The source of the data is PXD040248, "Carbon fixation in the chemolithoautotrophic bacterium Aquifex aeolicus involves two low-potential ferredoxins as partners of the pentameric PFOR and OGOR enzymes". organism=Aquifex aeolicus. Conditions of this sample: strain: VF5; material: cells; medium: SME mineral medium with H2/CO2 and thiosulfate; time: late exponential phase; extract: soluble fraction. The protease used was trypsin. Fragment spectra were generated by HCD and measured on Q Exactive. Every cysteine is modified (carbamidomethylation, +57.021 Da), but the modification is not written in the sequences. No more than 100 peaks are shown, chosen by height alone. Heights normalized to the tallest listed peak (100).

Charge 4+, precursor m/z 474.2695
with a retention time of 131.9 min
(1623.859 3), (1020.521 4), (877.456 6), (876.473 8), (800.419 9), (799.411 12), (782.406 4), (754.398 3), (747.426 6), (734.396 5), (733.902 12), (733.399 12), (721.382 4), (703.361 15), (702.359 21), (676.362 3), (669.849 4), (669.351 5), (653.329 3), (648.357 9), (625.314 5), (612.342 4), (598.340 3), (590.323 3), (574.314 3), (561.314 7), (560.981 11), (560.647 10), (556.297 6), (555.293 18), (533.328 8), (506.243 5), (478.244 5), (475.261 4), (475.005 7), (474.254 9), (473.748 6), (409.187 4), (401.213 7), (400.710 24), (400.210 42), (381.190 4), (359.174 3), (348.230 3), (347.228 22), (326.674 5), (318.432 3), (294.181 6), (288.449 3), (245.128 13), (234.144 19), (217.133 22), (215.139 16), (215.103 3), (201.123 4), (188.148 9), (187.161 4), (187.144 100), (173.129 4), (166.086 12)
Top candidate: TLTIKDAFKEVDSVLSK, almost certain
Calculated monoisotopic mass: 1893.0459 Da
Precursor mass error: +1.6 ppm
Protein: Cell division protein FtsZ (ftsZ, O66809)
Location: 172-188
Taxon: Aquifex aeolicus
Observed mass: 1893.049 Da
Residues whose order the peaks leave open: T3-I4, D6-K9, S13-V14, S16-K17
Fragment ions:
mz,ion
173.129,internal LS-CO
187.144,a2
188.148,a2 M+1
201.123,internal LS
215.103,internal VD
215.139,b2
234.144,y2
347.228,y3
348.230,y3 M+1
533.328,y5
560.647,y15+++
560.981,y15+++ M+1
561.314,y15+++ M+2
598.340,y16+++
648.357,y6
669.351,y12++
669.849,y12++ M+1
733.399,y13++
733.902,y13++ M+1
747.426,y7
876.473,y8